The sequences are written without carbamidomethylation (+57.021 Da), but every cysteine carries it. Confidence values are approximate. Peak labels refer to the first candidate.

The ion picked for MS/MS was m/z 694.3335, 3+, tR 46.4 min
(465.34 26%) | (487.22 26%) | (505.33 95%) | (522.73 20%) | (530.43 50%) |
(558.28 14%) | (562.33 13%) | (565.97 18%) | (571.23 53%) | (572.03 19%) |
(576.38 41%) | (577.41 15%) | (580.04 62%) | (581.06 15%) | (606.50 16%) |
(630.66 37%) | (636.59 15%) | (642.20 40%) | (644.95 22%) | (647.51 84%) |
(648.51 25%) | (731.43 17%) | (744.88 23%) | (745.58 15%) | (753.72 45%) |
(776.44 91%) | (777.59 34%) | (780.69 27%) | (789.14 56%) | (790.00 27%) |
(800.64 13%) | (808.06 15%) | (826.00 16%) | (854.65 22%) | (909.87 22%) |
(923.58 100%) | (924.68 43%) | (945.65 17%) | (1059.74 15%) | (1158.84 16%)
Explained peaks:
| m/z | ion |
|---|---|
| 487.22 | y4-H2O |
| 505.33 | y4 |
| 530.43 | b9 2+ |
| 558.28 | y5-H2O |
| 576.38 | y5 |
| 577.41 | y5 iso1 |
| 580.04 | b10 2+ |
| 647.51 | y6 |
| 648.51 | y6 iso1 |
| 753.72 | b13 2+ |
| 776.44 | y7 |
| 777.59 | y7 iso1 |
| 789.14 | b14 2+ |
| 923.58 | y8 |
| 924.68 | y8 iso1 |
| 945.65 | b8 |
Peptide call: VFQGPKQCNVFEAAPTCK
Estimated probability: 90%
Close rivals: n/a
Error: -4.0 ppm
Intensity explained: 61%
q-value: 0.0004
Source protein: Period circadian protein (per, P07663)
Organism: Drosophila melanogaster
Measured neutral mass: 2079.979 Da

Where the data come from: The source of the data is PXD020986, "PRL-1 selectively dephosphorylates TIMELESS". The sample analysed here came from Drosophila melanogaster. tagged TIM or PER with kinases, plus PRL-1 or PRL-1 dsRNA. S2 cells transfected with kinases, tagged TIM/PER and PRL-1 or PRL-1 dsRNA; copper induction, MG132 and cycloheximide; immunoprecipitation, SDS-PAGE band excision, in-gel digestion; LTQ Orbitrap Elite phosphosite identification (Proteome Discoverer msf results). Cleavage enzyme: trypsin. Mass spectrometer LTQ Orbitrap Elite, fragmentation CID. The fragment scans are low resolution (about ±0.5 m/z).